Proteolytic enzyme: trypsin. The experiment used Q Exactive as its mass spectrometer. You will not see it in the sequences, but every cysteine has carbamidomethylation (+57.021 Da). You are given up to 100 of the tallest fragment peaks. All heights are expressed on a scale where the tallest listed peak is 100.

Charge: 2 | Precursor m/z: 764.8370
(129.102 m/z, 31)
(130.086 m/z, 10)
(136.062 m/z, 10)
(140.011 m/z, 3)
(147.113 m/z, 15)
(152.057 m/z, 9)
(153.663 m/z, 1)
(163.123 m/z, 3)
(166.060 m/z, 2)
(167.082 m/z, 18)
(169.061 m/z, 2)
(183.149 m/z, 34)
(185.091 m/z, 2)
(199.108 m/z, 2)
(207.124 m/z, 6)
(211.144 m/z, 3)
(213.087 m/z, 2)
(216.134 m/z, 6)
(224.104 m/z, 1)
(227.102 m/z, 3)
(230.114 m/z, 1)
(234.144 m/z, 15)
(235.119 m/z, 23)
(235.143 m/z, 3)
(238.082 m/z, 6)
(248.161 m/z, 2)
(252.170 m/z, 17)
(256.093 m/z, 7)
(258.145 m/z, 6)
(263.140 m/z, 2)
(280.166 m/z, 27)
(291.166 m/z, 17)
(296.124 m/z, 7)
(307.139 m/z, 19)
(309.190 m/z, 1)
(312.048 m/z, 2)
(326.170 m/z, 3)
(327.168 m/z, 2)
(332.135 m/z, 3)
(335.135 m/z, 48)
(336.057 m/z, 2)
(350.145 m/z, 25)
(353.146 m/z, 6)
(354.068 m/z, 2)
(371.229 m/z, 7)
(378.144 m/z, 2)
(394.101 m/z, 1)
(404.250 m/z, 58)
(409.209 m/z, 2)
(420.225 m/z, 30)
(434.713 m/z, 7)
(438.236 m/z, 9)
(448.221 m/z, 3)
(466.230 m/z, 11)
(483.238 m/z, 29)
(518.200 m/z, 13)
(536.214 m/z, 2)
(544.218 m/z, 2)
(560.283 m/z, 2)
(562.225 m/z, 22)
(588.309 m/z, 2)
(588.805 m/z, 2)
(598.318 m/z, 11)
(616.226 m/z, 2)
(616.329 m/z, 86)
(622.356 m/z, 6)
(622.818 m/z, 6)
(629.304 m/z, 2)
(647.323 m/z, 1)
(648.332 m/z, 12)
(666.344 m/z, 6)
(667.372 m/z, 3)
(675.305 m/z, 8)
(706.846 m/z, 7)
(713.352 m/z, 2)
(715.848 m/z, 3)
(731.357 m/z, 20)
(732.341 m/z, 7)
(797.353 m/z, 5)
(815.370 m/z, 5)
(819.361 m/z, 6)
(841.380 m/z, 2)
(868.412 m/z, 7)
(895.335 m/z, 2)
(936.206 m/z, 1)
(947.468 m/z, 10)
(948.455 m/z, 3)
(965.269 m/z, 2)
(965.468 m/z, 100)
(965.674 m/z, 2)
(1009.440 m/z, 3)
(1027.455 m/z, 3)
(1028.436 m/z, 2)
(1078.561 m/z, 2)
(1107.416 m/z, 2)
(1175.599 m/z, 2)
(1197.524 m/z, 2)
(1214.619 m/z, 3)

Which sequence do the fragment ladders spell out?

The neutral mass is 1527.659 Da for the 2+ precursor at m/z 764.8370.

Take water plus a proton (19.018) as the start and read the y series from the C-terminus:
y1 147.113: +128.095 = K
y2 234.144: +87.031 = S
y3 291.166: +57.022 = G
y4 404.250: +113.084 = L/I
y6 616.329: +212.079 = a gap, perhaps D + P
y7 731.357: +115.028 = D
y8 868.412: +137.055 = H
y9 965.468: +97.056 = P
y10 1078.561: +113.093 = L/I
y11 1175.599: +97.038 = P
Spacing between the final y ion and MH+: 353.07 = an unread stretch

Sequence with mass gaps: (353.07 Da)PLPHD(212.079 Da)LGSK. L is written for L/I.

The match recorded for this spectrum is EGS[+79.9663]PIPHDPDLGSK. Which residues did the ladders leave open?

EGS[+79.9663] accounts for the 353.07 gap (calc. 353.062).
PD accounts for the 212.079 gap (calc. 212.080).
The peptide's calculated mass is 1527.661 Da.

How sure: confident, 99%
Marked peaks: 147.113 [y(1)]; 234.144 [y(2)]; 291.166 [y(3)]; 404.250 [y(4)]; 616.329 [y(6)]; 731.357 [y(7)]; 868.412 [y(8)]; 434.713 [y(8)^2]; 965.468 [y(9)]; 483.238 [y(9)^2]; 1078.561 [y(10)]; 1175.599 [y(11)]; 588.309 [y(11)^2]; 354.068 [b(3)]; 129.102 [y(1)-H2O]; 130.086 [y(1)-NH3]; 216.134 [y(2)-H2O]; 598.318 [y(6)-H2O]; 713.352 [y(7)-H2O]; 947.468 [y(9)-H2O]; 948.455 [y(9)-NH3]; 622.818 [y(12)-H3PO4^2]; 169.061 [b(2)-H2O]; 256.093 [b(3)-H3PO4]; 336.057 [b(3)-H2O]; 353.146 [b(4)-H3PO4]; 466.230 [b(5)-H3PO4]; 815.370 [b(8)-H3PO4]; 895.335 [b(8)-H2O]; 1027.455 [b(10)-H3PO4]; 1107.416 [b(10)-H2O]; 715.848 [prec-H3PO4^2]; 183.149 [PI-CO internal]; 185.091 [DP-CO internal]; 207.124 [PH-CO internal]; 211.144 [PI internal]; 213.087 [DP internal]; 235.119 [PH internal]; 258.145 [LGS internal]; 326.170 [PDL internal]; 350.145 [PHD internal]; 378.144 [S[+79.9663]PI internal]; 560.283 [PIPHD internal]; 562.225 [PHDPD internal]; 675.305 [PHDPDL internal]